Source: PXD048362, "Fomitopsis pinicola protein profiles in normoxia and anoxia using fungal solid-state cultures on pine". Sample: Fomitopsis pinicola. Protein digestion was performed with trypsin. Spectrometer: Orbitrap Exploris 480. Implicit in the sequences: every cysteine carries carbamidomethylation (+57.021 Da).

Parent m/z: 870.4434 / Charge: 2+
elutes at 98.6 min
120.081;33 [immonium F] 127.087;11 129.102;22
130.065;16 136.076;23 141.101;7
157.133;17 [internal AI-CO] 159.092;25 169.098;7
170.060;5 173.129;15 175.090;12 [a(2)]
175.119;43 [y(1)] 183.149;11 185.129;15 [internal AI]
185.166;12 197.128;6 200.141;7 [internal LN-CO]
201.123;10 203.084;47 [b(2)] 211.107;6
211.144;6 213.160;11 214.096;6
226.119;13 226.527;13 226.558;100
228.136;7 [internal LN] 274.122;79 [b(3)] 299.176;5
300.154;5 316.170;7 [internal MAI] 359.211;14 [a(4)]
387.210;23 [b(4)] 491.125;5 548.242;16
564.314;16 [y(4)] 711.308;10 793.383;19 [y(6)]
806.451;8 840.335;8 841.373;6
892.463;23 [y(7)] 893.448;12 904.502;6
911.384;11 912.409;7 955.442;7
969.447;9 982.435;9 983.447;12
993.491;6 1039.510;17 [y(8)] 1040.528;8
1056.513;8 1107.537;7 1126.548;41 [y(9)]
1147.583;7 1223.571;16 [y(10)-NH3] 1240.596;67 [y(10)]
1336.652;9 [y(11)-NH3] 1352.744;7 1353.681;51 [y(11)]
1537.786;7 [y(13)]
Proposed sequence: AMAILNSFVNDIFER (very strong, 99%)
Theoretical neutral mass: 1738.8712 Da; Intensity explained: 53%; Bonds covered: 10 of 14; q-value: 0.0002; Observed mass: 1738.872 Da; Residues the ladder does not order: A1-M2, N10-D11, I12-E14